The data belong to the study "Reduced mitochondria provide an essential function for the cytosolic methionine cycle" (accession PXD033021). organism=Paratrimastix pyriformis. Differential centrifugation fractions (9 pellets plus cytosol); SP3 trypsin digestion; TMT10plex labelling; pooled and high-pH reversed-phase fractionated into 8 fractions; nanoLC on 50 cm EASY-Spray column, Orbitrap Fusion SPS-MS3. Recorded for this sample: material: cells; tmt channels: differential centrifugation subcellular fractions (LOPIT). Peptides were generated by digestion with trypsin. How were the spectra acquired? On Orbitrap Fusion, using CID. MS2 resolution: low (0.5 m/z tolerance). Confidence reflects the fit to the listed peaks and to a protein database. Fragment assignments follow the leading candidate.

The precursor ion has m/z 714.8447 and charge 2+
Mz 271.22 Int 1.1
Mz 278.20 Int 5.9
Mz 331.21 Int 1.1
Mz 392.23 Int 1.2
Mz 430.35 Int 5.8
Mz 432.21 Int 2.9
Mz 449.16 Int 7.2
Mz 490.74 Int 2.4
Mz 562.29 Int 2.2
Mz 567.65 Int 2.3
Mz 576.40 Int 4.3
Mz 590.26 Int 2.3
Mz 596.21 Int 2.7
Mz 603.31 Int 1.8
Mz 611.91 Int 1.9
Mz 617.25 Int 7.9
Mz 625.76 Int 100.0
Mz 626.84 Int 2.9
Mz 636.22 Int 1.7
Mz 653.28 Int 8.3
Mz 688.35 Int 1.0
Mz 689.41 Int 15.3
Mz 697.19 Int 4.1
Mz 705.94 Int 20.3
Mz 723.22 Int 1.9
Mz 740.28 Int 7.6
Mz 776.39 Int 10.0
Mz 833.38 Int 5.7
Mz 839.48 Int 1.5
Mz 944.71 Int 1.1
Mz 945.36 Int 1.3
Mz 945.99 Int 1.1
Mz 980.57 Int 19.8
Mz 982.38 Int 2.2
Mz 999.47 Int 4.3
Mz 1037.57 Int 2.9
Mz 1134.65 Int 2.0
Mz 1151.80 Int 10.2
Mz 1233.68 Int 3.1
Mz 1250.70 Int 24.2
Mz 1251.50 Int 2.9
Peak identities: 278.20 y2 +VC(+57.02), 392.23 y3 +N, 449.16 y4 +G, 596.21 y5 +F, 653.28 y6 +G, 740.28 y7 +S, 999.47 y9 +C(+57.02)V, 331.21 b1 +(+229.16)-T, 430.35 b2 +V, 590.26 b3 +C(+57.02), 689.41 b4 +V, 776.39 b5 +S, 833.38 b6 +G, 980.57 b7 +F, 1037.57 b8 +G, 1151.80 b9 +N, 1250.70 b10 +V, 432.21 y4-NH3, 982.38 y9-NH3, 1233.68 b10-NH3, 562.29 a3, 705.94 p-H2O²⁺, 1251.50 b10+i
Sequences that fit:
#1 (+229.16)-TVC(+57.02)VSGFGNVC(+57.02) - firm, 99%
Calculated mass: 1427.6740 Da | Error: +0.6 ppm | Bonds covered: 10 of 10 | Precursor neutral mass: 1427.675 Da | Termini: one end was not made by the enzyme | Stretches of unproven order: none